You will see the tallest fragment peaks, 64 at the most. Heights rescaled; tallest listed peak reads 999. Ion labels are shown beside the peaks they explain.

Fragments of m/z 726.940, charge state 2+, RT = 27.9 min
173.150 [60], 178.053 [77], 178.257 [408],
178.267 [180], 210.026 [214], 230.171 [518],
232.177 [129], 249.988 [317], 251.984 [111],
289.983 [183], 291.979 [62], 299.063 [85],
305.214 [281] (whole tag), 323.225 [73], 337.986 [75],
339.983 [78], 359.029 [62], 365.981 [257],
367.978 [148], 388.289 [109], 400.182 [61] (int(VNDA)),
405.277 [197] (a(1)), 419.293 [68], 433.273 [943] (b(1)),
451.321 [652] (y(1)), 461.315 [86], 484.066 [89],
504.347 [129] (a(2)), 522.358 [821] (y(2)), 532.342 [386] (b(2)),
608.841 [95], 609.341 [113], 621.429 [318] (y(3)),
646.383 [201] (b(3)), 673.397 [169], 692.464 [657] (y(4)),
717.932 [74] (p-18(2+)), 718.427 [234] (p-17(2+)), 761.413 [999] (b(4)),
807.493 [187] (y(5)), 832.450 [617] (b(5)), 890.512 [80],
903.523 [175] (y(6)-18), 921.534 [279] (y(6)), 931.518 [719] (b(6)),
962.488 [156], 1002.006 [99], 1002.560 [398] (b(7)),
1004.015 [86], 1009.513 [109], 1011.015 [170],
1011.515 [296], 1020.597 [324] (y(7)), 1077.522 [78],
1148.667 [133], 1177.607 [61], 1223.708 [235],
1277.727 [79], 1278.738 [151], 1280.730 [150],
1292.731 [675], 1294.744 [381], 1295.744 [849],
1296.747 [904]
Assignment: [+304.2071]-QVNDAVAK[+304.2071], probability 0.99
Chemical formula: C51[13C]14H111N13[15N]4O19 | Matched intensity: 51% | Cleavages seen: 7 of 7 | From protein: Succinate-semialdehyde dehydrogenase, mitochondrial (Aldh5a1, Q8BWF0) | Residues whose order the peaks leave open: none

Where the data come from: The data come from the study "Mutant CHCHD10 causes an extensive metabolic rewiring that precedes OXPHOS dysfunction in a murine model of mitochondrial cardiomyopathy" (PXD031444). The sample material stems from Mus musculus. The sample: material: heart. Protease: trypsin. For these measurements the instrument was Orbitrap Fusion Lumos and fragmentation was done by HCD.